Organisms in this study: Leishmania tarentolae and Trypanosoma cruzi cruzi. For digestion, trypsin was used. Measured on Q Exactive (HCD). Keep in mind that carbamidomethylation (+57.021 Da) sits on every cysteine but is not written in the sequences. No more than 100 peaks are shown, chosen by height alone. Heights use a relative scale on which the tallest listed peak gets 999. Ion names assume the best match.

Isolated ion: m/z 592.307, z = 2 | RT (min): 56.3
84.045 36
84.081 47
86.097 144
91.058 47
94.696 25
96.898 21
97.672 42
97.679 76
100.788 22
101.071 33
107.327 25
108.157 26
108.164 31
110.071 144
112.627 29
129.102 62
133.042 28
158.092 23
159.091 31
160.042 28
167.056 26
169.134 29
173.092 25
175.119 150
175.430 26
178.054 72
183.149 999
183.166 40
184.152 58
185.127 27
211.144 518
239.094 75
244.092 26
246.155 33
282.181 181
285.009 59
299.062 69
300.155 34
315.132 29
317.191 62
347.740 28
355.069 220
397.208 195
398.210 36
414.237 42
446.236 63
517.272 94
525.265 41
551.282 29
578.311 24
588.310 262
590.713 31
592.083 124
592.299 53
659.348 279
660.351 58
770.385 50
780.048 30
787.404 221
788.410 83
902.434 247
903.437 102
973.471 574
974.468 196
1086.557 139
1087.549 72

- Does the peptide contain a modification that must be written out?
  No modifications to list.

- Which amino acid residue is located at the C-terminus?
  Arginine (R).

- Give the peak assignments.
  175.119	y1 +R
246.155	y2 +A
317.191	y3 +A
446.236	y4 +E
517.272	y5 +A
588.310	y6 +A
659.348	y7 +A
787.404	y8 +Q
902.434	y9 +D
973.471	y10 +A
1086.557	y11 +L
211.144	b2 +PL
282.181	b3 +A
397.208	b4 +D
525.265	b5 +Q
158.092	y1-NH3
770.385	y8-NH3
183.149	a2
185.127	internal LA
244.092	internal DQ
300.155	internal LAD
315.132	internal ADQ
84.045	imm E-H2O
86.097	imm L/I
101.071	imm Q
184.152	a2 iso1
398.210	b4 iso1
660.351	y7 iso1
788.410	y8 iso1
903.437	y9 iso1
974.468	y10 iso1

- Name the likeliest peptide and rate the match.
  PLADQAAAEAAR (confidence 0.99)

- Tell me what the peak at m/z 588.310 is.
  m/z 588.310 corresponds to y6, i.e. the last 6 residues (AAEAAR), charge 1+.

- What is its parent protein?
  Uncharacterized protein (LtaPh_2316300, A0A640KGG8, Leishmania tarentolae), residues 241 to 252.